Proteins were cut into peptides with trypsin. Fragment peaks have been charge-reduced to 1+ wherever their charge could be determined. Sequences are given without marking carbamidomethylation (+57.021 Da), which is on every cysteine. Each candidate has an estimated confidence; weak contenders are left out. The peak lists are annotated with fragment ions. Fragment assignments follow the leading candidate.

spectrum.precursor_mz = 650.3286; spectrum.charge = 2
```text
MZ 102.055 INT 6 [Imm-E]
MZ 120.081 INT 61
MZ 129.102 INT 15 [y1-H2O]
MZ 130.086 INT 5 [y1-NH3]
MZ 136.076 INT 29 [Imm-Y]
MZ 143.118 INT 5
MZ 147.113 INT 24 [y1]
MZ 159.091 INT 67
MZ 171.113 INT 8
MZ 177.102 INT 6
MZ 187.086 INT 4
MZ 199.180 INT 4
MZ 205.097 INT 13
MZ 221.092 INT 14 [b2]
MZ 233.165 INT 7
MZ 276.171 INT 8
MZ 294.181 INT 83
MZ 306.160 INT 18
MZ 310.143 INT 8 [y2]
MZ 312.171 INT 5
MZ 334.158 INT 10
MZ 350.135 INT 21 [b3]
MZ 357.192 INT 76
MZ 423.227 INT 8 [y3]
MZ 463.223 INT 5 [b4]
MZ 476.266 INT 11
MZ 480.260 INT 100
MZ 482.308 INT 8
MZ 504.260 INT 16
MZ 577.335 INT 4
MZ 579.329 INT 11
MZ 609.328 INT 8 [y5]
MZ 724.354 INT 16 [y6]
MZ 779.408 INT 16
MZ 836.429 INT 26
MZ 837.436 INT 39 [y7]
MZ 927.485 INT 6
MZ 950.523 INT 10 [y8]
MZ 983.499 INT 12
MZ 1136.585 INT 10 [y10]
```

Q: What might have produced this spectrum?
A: {"YGEIIDSVIM(diox)K": "fairly high"}

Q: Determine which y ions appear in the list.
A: y1, y2, y3, y5, y6, y7, y8 and y10.